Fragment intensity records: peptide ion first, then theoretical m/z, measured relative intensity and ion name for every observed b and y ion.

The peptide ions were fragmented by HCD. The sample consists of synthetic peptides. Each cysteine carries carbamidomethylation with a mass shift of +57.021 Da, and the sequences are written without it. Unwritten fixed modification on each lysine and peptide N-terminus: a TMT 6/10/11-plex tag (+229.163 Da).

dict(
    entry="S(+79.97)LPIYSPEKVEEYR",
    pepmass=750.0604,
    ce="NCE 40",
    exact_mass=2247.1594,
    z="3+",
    masses=[338.182, 175.119, 869.964, 397.169, 639.848, 764.896, 1278.689, 467.225, 683.364, 1365.721, 526.801, 1528.785, 720.389, 510.253, 821.438, 926.506, 695.336, 1738.921],
    heights=[100, 72, 57, 42, 28, 25, 25, 21, 19, 16, 15, 15, 14, 12, 10, 9, 7, 6],
    label=["y2", "y1", "y12(2+)", "b1", "y8(2+)", "y10(2+)", "y8", "y3", "y9(2+)", "y9", "y6(2+)", "y10", "b4", "b2", "y11(2+)", "y13(2+)", "y5", "y12"]
)

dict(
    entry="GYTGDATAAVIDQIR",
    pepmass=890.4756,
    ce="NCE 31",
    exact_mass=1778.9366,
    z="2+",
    masses=[416.262, 723.351, 175.119, 450.255, 1057.600, 287.192, 551.303, 1037.510, 794.388, 1136.578, 288.203, 531.289, 895.436, 966.473, 644.373, 608.324, 814.478, 885.515, 986.563, 743.441, 1229.648, 1364.690, 1249.663, 1330.696, 1172.627],
    heights=[100, 40, 32, 24, 20, 19, 12, 10, 7, 7, 6, 6, 6, 6, 5, 4, 4, 4, 4, 3, 3, 3, 2, 2, 1],
    label=["y3", "b5", "y1", "b2", "y10", "b1", "b3", "b9", "b6", "b10", "y2", "y4", "b7", "b8", "y5", "b4", "y7", "y8", "y9", "y6", "y12", "b12", "b11", "y13", "y11"]
)

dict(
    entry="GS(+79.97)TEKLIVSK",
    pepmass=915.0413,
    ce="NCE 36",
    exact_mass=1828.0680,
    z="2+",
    masses=[376.276, 463.308, 562.376, 287.192, 675.460, 573.405, 1145.802, 688.450, 637.926],
    heights=[100, 91, 56, 28, 27, 18, 12, 10, 7],
    label=["y1", "y2", "y3", "b1", "y4", "y6(2+)", "y6", "y8(2+)", "y7(2+)"]
)

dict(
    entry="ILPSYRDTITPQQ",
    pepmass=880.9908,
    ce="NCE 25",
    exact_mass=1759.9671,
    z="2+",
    masses=[456.338, 372.188, 1305.643, 343.254, 807.956, 1418.727, 1389.794, 695.401, 473.235, 537.811, 1074.615, 1288.746, 147.076, 644.877, 687.367, 275.135],
    heights=[100, 91, 91, 74, 70, 43, 39, 30, 22, 22, 13, 13, 9, 9, 9, 4],
    label=["b2", "y3", "y11", "b1", "b12(2+)", "y12", "b10", "b10(2+)", "y4", "b7(2+)", "b7", "b9", "y1", "b9(2+)", "y6", "y2"]
)

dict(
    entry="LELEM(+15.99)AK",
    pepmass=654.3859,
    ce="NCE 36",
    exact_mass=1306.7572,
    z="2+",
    masses=[472.297, 714.424, 343.254, 585.381, 447.313, 376.276, 965.518, 594.348, 836.475, 723.391, 861.459, 932.496],
    heights=[100, 72, 70, 50, 48, 42, 14, 13, 11, 9, 8, 7],
    label=["b2", "b4", "b1", "b3", "y2", "y1", "y6", "y3", "y5", "y4", "b5", "b6"]
)

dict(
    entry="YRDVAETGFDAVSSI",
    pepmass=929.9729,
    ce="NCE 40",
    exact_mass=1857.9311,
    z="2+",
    masses=[692.341, 727.859, 561.293, 634.827, 1383.674, 219.134, 664.362, 132.102, 963.510, 532.782, 1121.579, 763.430, 834.467, 1454.711, 393.234, 549.335, 777.393],
    heights=[100, 14, 12, 8, 8, 6, 6, 4, 4, 3, 3, 2, 2, 2, 1, 1, 1],
    label=["b10(2+)", "b11(2+)", "b8(2+)", "b9(2+)", "b10", "y2", "b3", "y1", "b6", "b7(2+)", "b8", "b4", "b5", "b11", "b1", "b2", "b12(2+)"]
)

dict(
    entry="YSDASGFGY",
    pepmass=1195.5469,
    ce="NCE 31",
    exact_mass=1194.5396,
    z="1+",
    masses=[595.292, 810.383, 666.330, 753.362, 957.452, 393.234, 1014.473, 480.266, 239.103],
    heights=[100, 35, 31, 30, 26, 23, 16, 12, 1],
    label=["b3", "b6", "b4", "b5", "b7", "b1", "b8", "b2", "y2"]
)

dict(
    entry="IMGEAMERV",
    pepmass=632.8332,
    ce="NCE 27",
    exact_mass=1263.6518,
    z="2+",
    masses=[574.294, 343.254, 660.359, 605.308, 922.412, 274.187, 991.479, 731.396, 862.436, 474.295, 791.372, 531.316, 118.086],
    heights=[100, 79, 78, 70, 62, 56, 46, 38, 31, 28, 27, 8, 4],
    label=["b8(2+)", "b1", "b4", "y5", "y8", "y2", "b7", "b5", "b6", "b2", "y7", "b3", "y1"]
)

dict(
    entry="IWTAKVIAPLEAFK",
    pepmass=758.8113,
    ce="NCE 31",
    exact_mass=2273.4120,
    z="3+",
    masses=[671.437, 635.918, 933.561, 579.376, 1004.598, 966.590, 1058.676, 343.254, 529.842, 594.381, 841.026, 467.284, 523.344, 723.424, 776.505, 876.545, 1117.682, 376.276, 529.334, 836.508, 873.550, 1341.866, 787.508, 823.026, 950.079, 1216.750, 1270.829],
    heights=[100, 61, 58, 32, 29, 26, 16, 13, 13, 13, 13, 10, 10, 10, 10, 10, 10, 6, 6, 6, 6, 6, 3, 3, 3, 3, 3],
    label=["b8(2+)", "b7(2+)", "y6", "b6(2+)", "y7", "y13(2+)", "b5", "b1", "b5(2+)", "y3", "b11(2+)", "y6(2+)", "y2", "y4", "b10(2+)", "b12(2+)", "y8", "y1", "b2", "y5", "y12(2+)", "b8", "y10(2+)", "y11(2+)", "b13(2+)", "y9", "b7"]
)

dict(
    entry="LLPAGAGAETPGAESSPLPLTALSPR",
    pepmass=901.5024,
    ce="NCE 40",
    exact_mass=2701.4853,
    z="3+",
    masses=[456.338, 1064.646, 854.509, 343.254, 681.450, 1009.588, 809.508, 1238.710, 1110.636, 880.545, 272.172, 752.487, 1151.678, 1592.864, 175.119, 624.428, 644.373, 1367.753, 359.204, 543.325, 1438.790, 1495.812, 967.594, 472.288, 427.758, 553.391, 757.457, 1464.790],
    heights=[100, 99, 66, 59, 55, 49, 46, 45, 35, 34, 29, 29, 28, 28, 22, 22, 20, 18, 17, 13, 9, 9, 8, 7, 5, 5, 5, 4],
    label=["b2", "y10", "y8", "b1", "b5", "b9", "b7", "y12", "b10", "b8", "y2", "b6", "y11", "y16", "y1", "b4", "y6", "y13", "y3", "y5", "y14", "y15", "y9", "y4", "y8(2+)", "b3", "y7", "b14"]
)

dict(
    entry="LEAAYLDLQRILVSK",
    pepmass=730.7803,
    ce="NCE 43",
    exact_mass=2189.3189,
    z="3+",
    masses=[593.398, 463.308, 376.276, 614.371, 1005.545, 343.254, 472.297, 777.434, 562.376, 675.460, 543.334, 788.544, 701.898, 860.022, 924.543, 890.518, 788.985, 472.826, 814.982, 824.503],
    heights=[100, 74, 61, 54, 47, 41, 40, 39, 35, 32, 26, 19, 17, 16, 16, 15, 7, 6, 5, 5],
    label=["y8(2+)", "y2", "y1", "b4", "b7", "b1", "b2", "b5", "y3", "y4", "b3", "y5", "b10(2+)", "y13(2+)", "y14(2+)", "b6", "y11(2+)", "y6(2+)", "b12(2+)", "y12(2+)"]
)